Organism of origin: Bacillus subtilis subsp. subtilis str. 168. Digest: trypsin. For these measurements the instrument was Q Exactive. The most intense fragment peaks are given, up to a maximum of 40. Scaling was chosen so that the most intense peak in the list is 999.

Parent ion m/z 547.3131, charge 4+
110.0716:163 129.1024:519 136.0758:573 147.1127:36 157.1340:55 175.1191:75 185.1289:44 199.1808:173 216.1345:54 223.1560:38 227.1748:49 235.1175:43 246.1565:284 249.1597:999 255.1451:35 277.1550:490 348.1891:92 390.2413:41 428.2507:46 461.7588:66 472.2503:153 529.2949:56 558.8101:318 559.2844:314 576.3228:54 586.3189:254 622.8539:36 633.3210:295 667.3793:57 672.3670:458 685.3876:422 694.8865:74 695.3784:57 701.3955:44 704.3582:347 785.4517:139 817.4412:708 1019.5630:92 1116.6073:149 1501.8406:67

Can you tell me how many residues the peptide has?
The peptide is 21 residues long.

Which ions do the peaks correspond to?
175.12	y1 +R
246.16	y2 +A
472.25	y4 +PE
559.28	y5 +S
672.37	y6 +L
785.45	y7 +I
461.76	y8^2+ +H
1019.56	y9 +P
1116.61	y10 +P
558.81	y10^2+
622.85	y11^2+ +K
694.89	y13^2+ +GS
1501.84	y14 +I
428.25	b4
529.29	b5 +T
586.32	b6 +G
685.39	b7 +V
701.40	b14^2+
667.38	b7-H2O
199.18	int(IL-CO)
216.13	int(SK)
227.17	int(IL)
235.12	int(PH)
110.07	imm H

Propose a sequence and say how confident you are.
KGEITGVIGSKPPHILSPEAR [0.99]